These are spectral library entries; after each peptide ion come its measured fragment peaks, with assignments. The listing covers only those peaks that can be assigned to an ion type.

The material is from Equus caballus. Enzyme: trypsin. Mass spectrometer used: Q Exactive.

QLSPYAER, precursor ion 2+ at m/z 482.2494
• [635.315,10000] "y5"
• [722.347,8313] "y6"
• [175.119,5492] "y1"
• [538.262,5061] "y4"
• [214.155,4165] "a2"
• [375.199,3898] "y3"
• [224.139,3038] "b2-H2O"
• [136.076,2223] "Imm-Y"
• [225.123,2159] "b2-NH3"
• [311.171,1579] "b3-H2O"
• [157.097,1170] "int. SP-CO"
• [242.150,1135] "b2"
• [304.162,1098] "y2"
• [312.156,1096] "b3-NH3"
• [158.092,1045] "y1-NH3"
• [261.123,1040] "y4-NH3 2+"
• [835.431,839] "y7"
• [332.160,827] "int. PYA"
• [358.172,760] "y3-NH3"
• [618.288,706] "y5-NH3"
• [185.092,692] "int. SP"
• [704.337,616] "y6-H2O"
• [329.181,507] "b3"
• [348.156,454] "int. SPY"
• [201.123,438] "int. LS"
• [287.135,418] "y2-NH3"
• [461.203,392] "int. PYAE"
• [201.087,378] "int. AE"
• [235.109,372] "int. YA"
• [330.144,372] "int. SPY-H2O"
• [521.236,367] "y4-NH3"
• [419.192,349] "int. SPYA"
• [157.109,339] "y1-H2O"
• [207.113,300] "int. YA-CO"
• [173.092,286] "int. AE-CO"
• [617.302,252] "y5-H2O"
How sure: 99%

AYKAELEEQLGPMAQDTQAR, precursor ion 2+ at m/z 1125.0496
• [1074.500,10000] "y10"
• [475.263,5562] "y4"
• [1017.477,4431] "y9"
• [1187.583,4006] "y11"
• [434.240,3274] "b4"
• [175.119,2866] "y1"
• [1444.683,2588] "y13"
• [563.282,2510] "b5"
• [1573.728,2035] "y14"
• [1315.640,2025] "y12"
• [416.229,1979] "b4-H2O"
• [1686.814,1747] "y15"
• [207.113,1573] "a2"
• [136.076,1481] "Imm-Y"
• [789.382,1450] "y7"
• [718.348,1448] "y6"
• [1886.893,1340] "y17"
• [590.289,1224] "y5"
• [1298.620,1182] "y12-NH3"
• [676.366,1140] "b6"
• [1815.852,1021] "y16"
• [292.165,1018] "int. YK"
• [246.156,876] "y2"
• [363.204,837] "b3"
• [442.265,828] "int. KAEL"
• [374.214,789] "y3"
• [805.406,749] "b7"
• [443.214,687] "int. AELE"
• [1057.478,687] "y10-NH3"
• [1426.674,631] "y13-H2O"
• [1175.593,629] "b10"
• [243.134,571] "int. EL"
• [201.087,568] "int. AE"
• [1555.711,559] "y14-H2O"
• [1062.506,557] "b9"
• [345.192,548] "b3-H2O"
• [934.452,537] "b8"
• [314.171,528] "int. AEL"
• [329.182,516] "int. KAE"
• [701.321,492] "y6-NH3"
• [235.108,474] "b2"
• [492.248,424] "int. YKAE"
• [311.172,408] "int. KAE-H2O"
How sure: 99%

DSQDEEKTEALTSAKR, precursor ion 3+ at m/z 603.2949
• [562.331,10000] "y5"
• [175.119,6162] "y1"
• [461.283,5098] "y4"
• [175.072,4817] "a2"
• [675.415,3386] "y6"
• [976.544,3159] "y9"
• [746.453,2888] "y7"
• [875.495,2278] "y8"
• [240.135,1796] "int. EK-H2O"
• [203.066,1775] "b2"
• [374.251,1580] "y3"
• [185.056,1550] "b2-H2O"
• [245.078,1493] "int. DE"
• [313.114,1180] "b3-H2O"
• [217.082,905] "int. DE-CO"
• [244.093,824] "int. QD"
• [1133.455,772] "b10"
• [231.098,754] "int. TE"
• [303.215,693] "y2"
• [216.098,665] "int. SQ"
• [157.109,622] "y1-H2O"
• [544.320,566] "y5-H2O"
• [258.145,556] "int. EK"
• [198.088,534] "int. SQ-H2O"
• [331.125,518] "b3"
• [158.093,500] "y1-NH3"
• [430.230,490] "int. KTEA"
• [446.153,449] "b4"
• [374.120,315] "int. DEE"
• [302.135,313] "int. TEA"
How sure: 99%

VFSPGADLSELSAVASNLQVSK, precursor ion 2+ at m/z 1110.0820
• [341.146,10000] "int. PGAD"
• [846.468,3988] "y8"
• [1103.607,3739] "y11"
• [1432.755,2744] "y14"
• [226.119,2507] "int. PGA"
• [454.230,2494] "int. PGADL"
• [775.431,2483] "y7"
• [234.145,2432] "y2"
• [219.150,2363] "a2"
• [333.213,2190] "y3"
• [461.271,2083] "y4"
• [945.533,1887] "y9"
• [541.264,1835] "int. PGADLS"
• [247.145,1782] "b2"
• [1016.569,1749] "y10"
• [1216.683,1498] "y12"
• [688.397,1372] "y6"
• [574.356,1317] "y5"
• [147.113,1258] "y1"
• [242.114,1133] "int. SPG"
How sure: 99%

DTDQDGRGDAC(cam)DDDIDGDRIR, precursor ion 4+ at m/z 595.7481
• [616.352,10000] "y5"
• [189.087,8095] "a2"
• [444.304,5206] "y3"
• [199.071,5148] "b2-H2O"
• [175.119,4903] "y1"
• [844.463,3952] "y7"
• [217.082,3373] "b2"
• [714.353,2881] "y6-NH3"
• [959.491,2109] "y8"
• [1074.516,1912] "y9"
• [288.203,1729] "y2"
• [599.326,1701] "y5-NH3"
• [133.043,1426] "Imm-C(cam)"
• [314.098,1422] "b3-H2O"
• [244.093,1211] "int. DQ"
• [1805.779,1018] "y16"
• [2163.893,817] "y19"
• [386.179,808] "int. DGRG"
• [1420.617,767] "y12"
• [1920.812,701] "y17"
• [2031.849,700] "y18-NH3"
• [346.088,686] "int. DDD"
• [231.061,665] "int. DD"
• [427.278,642] "y3-NH3"
• [173.056,634] "int. DG"
• [329.157,621] "int. DGR"
• [1592.656,606] "y14"
• [366.193,604] "y6 2+"
• [675.290,595] "y11 2+"
• [1189.542,569] "y10"
How sure: 99%

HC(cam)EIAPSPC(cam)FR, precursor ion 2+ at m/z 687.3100
• [298.097,10000] "b2"
• [763.356,8569] "y6"
• [834.394,5337] "y7"
• [409.130,5093] "b3-H2O"
• [1236.553,4714] "y10"
• [947.476,4080] "y8"
• [175.119,3835] "y1"
• [290.081,3433] "int. C(cam)E"
• [1076.519,3223] "y9"
• [427.140,2856] "b3"
• [562.245,2496] "y4-NH3"
• [133.043,2491] "Imm-C(cam)"
• [308.107,2307] "int. C(cam)F"
• [540.224,2159] "b4"
• [403.165,1823] "int. C(cam)EI"
• [258.091,1700] "int. PC(cam)"
• [611.264,1366] "b5"
• [262.086,1299] "int. C(cam)E-CO"
• [746.327,1282] "y6-NH3"
How sure: 99%